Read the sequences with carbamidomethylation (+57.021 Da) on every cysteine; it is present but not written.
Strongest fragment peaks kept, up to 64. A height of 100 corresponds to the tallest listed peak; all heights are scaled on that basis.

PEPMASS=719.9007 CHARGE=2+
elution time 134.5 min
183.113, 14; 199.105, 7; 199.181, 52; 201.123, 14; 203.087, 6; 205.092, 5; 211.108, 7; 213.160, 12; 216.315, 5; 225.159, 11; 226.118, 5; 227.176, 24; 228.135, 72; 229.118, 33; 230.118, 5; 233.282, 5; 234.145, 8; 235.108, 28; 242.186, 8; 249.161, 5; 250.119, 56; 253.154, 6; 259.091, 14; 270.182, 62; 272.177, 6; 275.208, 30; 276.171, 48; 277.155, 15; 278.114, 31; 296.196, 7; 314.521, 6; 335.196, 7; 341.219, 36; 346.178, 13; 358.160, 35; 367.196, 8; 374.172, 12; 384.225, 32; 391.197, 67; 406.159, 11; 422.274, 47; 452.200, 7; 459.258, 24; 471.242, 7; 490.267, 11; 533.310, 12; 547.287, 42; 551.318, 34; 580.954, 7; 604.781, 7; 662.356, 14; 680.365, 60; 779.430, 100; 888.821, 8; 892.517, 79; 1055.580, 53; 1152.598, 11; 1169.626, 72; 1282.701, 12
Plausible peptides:
1) (carb)-LINYLVEEFKK (good)
Modifications: carbamylation on the N-terminus | Chemical formula: C68H107N15O19 | Share of listed intensity explained: 77% | Cleavages seen: 9 of 10 | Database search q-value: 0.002 | Neutral mass: 1437.787 Da
Ions assigned: y2 (275.208), y3 (422.274), y4 (551.318), y5 (680.365), y6 (779.430), y7 (892.517), y8 (1055.580), y9 (1169.626), y10 (1282.701), b2 (270.182), b3 (384.225), b4 (547.287), y4-H2O (533.310), y5-H2O (662.356), y9-NH3 (1152.598), b3-NH3 (367.196), a2 (242.186), int(VE-CO) (201.123), int(VE-H2O) (211.108), int(LV) (213.160), int(IN) (228.135), int(VE) (229.118), int(YL-CO) (249.161), int(NY-CO) (250.119), int(EE) (259.091), int(FK) (276.171), int(YL) (277.155), int(NY) (278.114), int(VEE) (358.160), int(INY) (391.197), int(EEF) (406.159), int(NYLV) (490.267)

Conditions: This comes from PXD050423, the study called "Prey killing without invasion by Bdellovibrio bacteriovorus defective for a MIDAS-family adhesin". Sample details: organism: Escherichia coli prey with Bdellovibrio bacteriovorus predator; strain: B. bacteriovorus HD100 Δbd0875 on E. coli S17-1; material: empty bdelloplasts enriched by Percoll gradient; genotype: predator deletion of bd0875 (MIDAS adhesin). The enzyme used for digestion was trypsin. Precursors were fragmented using HCD; instrument: Q Exactive.